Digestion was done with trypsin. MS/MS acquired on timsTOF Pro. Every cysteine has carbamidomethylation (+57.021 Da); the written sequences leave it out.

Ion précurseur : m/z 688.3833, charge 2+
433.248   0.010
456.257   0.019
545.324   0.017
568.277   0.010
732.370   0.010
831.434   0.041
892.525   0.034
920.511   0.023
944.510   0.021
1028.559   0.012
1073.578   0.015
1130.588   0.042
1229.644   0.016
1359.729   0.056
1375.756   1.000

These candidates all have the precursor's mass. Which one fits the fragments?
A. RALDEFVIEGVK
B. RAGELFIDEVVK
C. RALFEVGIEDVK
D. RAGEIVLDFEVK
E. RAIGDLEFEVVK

It is A, RALDEFVIEGVK.

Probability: 0.99
Peak identities: 1375.756 -> prec, 1130.588 -> b10, 831.434 -> b7, 920.511 -> y8, 944.510 -> b8, 456.257 -> b4, 545.324 -> y5, 1229.644 -> b11, 1073.578 -> b9, 732.370 -> b6, 568.277 -> b5-NH3